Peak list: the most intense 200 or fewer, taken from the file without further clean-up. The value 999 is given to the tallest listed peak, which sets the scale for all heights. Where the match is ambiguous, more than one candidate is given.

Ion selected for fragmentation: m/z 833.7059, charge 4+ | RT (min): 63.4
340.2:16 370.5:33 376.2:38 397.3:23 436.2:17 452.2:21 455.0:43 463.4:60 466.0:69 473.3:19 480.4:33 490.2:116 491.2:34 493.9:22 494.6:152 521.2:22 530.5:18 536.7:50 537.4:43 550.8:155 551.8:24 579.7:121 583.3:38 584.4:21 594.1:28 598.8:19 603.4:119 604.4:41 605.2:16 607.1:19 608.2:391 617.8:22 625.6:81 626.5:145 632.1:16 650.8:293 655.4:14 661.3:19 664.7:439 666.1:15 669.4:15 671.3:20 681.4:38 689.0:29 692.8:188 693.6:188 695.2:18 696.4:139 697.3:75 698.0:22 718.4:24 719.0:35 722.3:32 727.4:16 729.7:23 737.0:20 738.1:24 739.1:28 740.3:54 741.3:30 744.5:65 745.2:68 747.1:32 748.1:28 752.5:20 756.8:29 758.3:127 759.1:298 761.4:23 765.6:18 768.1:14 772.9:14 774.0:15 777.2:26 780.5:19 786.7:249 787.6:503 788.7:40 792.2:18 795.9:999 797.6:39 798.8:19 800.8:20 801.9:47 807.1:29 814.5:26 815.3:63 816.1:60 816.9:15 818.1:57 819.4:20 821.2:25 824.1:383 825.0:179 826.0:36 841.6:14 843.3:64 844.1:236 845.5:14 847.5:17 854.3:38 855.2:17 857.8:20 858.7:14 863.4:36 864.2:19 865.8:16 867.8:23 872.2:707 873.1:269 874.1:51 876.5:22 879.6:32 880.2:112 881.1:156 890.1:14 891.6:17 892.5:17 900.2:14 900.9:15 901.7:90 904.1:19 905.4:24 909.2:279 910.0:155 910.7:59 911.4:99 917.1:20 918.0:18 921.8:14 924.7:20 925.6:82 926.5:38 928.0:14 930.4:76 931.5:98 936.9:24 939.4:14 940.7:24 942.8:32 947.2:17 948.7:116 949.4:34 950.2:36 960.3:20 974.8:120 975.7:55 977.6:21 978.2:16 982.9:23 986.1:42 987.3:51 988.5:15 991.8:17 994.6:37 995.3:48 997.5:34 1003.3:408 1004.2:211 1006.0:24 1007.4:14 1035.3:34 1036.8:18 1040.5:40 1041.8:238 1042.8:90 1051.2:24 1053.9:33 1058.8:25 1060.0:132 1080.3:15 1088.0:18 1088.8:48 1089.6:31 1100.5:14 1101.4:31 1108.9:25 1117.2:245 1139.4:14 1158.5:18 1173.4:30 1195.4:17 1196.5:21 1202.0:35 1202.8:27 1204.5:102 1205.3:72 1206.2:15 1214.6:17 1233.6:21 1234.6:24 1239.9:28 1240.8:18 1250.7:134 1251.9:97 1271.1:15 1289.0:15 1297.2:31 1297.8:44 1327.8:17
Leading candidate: [TMT6plex]-PQQLPHGLGGIGMGLGPGGQPIDANHLNK[TMT6plex]
Confidence: 99%
Also possible: none in contention
Mods: a TMT 6/10/11-plex tag on the N-terminus and a TMT 6/10/11-plex tag on K29 | Calculated mass: 3330.8025 Da | Mass error: -2.4 ppm | Backbone bonds with an ion: 16 of 28 | Neutral mass: 3330.794 Da | Order not shown by the fragments: P1-Q3, P5-G7, G14-L15, P17-Q20, P21-I22, A24-H26
Annotation: 376.2 is y1 +K[TMT6plex] | 490.2 is y2 +N | 603.4 is y3 +L | 925.6 is y6 +ANH | 1040.5 is y7 +D | 1250.7 is y9 +PI | 824.1 is y14 2+ | 909.2 is y16 2+ +GL | 974.8 is y17 2+ +M | 1003.3 is y18 2+ +G | 1060.0 is y19 2+ +I | 583.3 is b3 +[TMT6plex]-PQQ | 696.4 is b4 +L | 494.6 is b7 2+ +PHG | 550.8 is b8 2+ +L | 608.2 is b10 2+ +GG | 664.7 is b11 2+ +I | 692.8 is b12 2+ +G | 872.2 is b16 2+ | 1041.8 is b20 2+ | 1204.5 is b23 2+ +PID | 491.2 is y2 M+1 | 604.4 is y3 M+1 | 697.3 is b4 M+1 | 926.5 is y6 M+1 | 1251.9 is y9 M+1

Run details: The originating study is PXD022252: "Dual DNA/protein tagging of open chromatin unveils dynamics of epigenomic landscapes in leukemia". Sample from Homo sapiens. Sample conditions: material: nuclear lysate; extract: streptavidin enrichment of biotin-tagged chromatin proteins. Peptides were produced with trypsin as the protease. Tandem mass spectra were obtained on LTQ Orbitrap by means of CID fragmentation. Fragment masses are of low resolution, good to about 0.5 m/z.